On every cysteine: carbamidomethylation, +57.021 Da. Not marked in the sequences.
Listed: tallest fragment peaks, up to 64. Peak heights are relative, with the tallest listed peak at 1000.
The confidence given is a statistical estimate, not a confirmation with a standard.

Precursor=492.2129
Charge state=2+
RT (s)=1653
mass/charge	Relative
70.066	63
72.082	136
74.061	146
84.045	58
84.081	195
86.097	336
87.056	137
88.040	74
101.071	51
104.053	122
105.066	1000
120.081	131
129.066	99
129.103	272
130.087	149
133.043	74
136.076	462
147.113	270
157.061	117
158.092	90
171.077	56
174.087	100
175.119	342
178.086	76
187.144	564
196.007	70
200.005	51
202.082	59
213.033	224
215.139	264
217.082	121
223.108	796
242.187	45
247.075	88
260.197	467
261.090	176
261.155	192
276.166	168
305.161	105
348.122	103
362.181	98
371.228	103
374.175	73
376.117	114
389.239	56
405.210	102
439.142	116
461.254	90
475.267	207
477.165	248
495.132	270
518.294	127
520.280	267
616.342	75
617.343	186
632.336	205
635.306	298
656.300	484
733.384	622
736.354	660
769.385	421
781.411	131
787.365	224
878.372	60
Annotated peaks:
- 147.113: y1
- 260.197: y2
- 389.239: y3
- 520.280: y4
- 635.306: y5
- 736.354: y6
- 129.103: y1-H2O
- 130.087: y1-NH3
- 242.187: y2-H2O
- 371.228: y3-H2O
- 878.372: y7-H2O
- 348.122: int(TDM)
- 374.175: int(MEL)
- 376.117: int(DME)
- 477.165: int(TDME)
- 74.061: immonium T
- 84.045: immonium E-H2O
- 84.081: immonium K-NH3
- 86.097: immonium L/I
- 88.040: immonium D
- 104.053: immonium M
- 133.043: immonium C(cam)
Top hit: SCTDMELK, probability 99%
Calculated mass: 982.4100 Da; Precursor error: +1.3 ppm; Bond coverage: 6 of 7; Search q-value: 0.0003; From protein: HDIG domain protein (FUT82_07350, A0A0B7GP96); Location: 132-139; Measured neutral mass: 982.411 Da; Residues the ladder does not order: S1-C2
Apparently also in the isolation window: SYTNLETR, 2+, precursor 492.24. Ions: y1 175.119, y2 276.166, y3 405.210, y4 518.294, y5 632.336, y6 733.384

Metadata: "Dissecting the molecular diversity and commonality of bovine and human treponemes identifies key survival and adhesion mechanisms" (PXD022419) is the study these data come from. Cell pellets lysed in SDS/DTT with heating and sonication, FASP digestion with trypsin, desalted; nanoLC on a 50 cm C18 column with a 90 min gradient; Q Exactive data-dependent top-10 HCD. Digestion of the proteins employed trypsin. The instrument in this experiment was Q Exactive.